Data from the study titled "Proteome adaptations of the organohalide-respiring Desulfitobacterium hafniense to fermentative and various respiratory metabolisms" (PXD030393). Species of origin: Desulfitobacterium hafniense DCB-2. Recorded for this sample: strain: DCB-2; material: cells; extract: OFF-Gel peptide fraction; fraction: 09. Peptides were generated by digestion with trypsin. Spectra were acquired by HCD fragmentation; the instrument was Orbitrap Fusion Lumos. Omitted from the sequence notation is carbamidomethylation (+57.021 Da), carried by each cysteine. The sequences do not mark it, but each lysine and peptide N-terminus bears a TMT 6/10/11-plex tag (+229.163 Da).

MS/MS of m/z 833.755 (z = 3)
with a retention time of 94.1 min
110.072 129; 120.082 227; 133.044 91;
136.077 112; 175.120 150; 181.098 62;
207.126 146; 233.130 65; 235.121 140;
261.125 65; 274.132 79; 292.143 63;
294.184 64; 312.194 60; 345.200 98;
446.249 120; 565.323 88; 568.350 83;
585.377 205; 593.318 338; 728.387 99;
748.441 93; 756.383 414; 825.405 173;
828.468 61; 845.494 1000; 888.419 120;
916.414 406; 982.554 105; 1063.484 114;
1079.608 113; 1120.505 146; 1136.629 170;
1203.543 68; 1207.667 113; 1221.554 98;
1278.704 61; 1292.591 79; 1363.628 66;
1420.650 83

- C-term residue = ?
  R, arginine.

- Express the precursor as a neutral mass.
  2498.243 Da. Working: subtract the proton mass 1.00728 from the m/z, then multiply by 3.

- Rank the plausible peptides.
  DTFYCFGTAAGPHPYPTIVR [secure]

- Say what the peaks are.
  y7 at 845.49, b4 at 756.38, b5 at 916.41, b3 at 593.32, imm F at 120.08, y5 at 585.38, y10 at 1136.63, y1 at 175.12, int. PH-CO at 207.13, b7 at 1120.51, int. PH at 235.12, imm H at 110.07, b2 at 446.25, a5 at 888.42, b6 at 1063.48, y11 at 1207.67, y9 at 1079.61, imm Y at 136.08, y8 at 982.55, a4 at 728.39, b1 at 345.20, b8 at 1221.55, y6 at 748.44, imm C(cam) at 133.04, a3 at 565.32, b11 at 1420.65, y5-NH3 at 568.35, b9 at 1292.59, b8-H2O at 1203.54, b10 at 1363.63, int. PY-CO at 233.13, int. PY at 261.13, int. PTI-H2O at 294.18, int. GPH at 292.14, y7-NH3 at 828.47, y12 at 1278.70, int. PTI at 312.19